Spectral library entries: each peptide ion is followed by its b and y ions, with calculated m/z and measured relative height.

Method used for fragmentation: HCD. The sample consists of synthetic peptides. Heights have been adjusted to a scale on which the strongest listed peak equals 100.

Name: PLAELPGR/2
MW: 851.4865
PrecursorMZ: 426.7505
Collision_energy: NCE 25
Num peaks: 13
175.12 1 y1+
211.14 34 b2+
232.14 1 y2+
282.18 10 b3+
321.68 1 y6++
329.19 13 y3+
378.22 2 y7++
411.22 7 b4+
442.28 15 y4+
524.31 3 b5+
571.32 19 y5+
642.36 100 y6+
755.44 29 y7+

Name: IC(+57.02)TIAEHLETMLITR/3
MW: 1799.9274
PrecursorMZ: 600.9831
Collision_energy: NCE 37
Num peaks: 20
175.12 33 y1+
274.12 33 b2+
276.17 11 y2+
375.17 14 b3+
389.25 14 y3+
502.33 18 y4+
534.26 3 b9++
557.31 61 y9++
621.83 5 y10++
633.38 15 y5+
657.35 26 y11++
713.89 14 y12++
734.42 54 y6+
764.41 28 y13++
844.43 25 y14++
863.47 100 y7+
976.55 100 y8+
1113.61 46 y9+
1242.65 26 y10+
1313.69 38 y11+

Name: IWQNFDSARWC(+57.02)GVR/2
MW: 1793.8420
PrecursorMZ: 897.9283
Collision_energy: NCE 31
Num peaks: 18
175.12 39 y1+
300.17 26 b2+
331.21 5 y3+
428.23 10 b3+
491.24 4 y4+
496.25 100 y8++
553.76 4 y9++
627.30 3 y10++
677.32 21 y5+
684.32 4 y11++
748.35 10 y12++
804.37 5 b6+
841.39 15 y13++
991.49 30 y8+
1106.52 4 y9+
1118.54 4 b9+
1304.62 4 b10+
1620.74 4 b13+

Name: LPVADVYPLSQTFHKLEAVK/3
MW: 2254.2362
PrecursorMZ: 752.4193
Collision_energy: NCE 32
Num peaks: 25
147.11 28 y1+
211.14 61 b2+
246.18 6 y2+
310.21 16 b3+
317.22 13 y3+
381.25 12 b4+
446.26 6 y4+
496.28 13 b5+
559.34 6 y5+
595.34 11 b6+
687.44 15 y6+
700.90 4 y12++
749.42 100 y13++
758.41 21 b7+
824.50 11 y7+
830.96 52 y14++
880.49 16 y15++
938.00 17 y16++
971.57 12 y8+
973.52 66 y17++
1023.06 20 y18++
1072.61 16 y9+
1200.67 6 y10+
1287.71 15 y11+
1497.84 25 y13+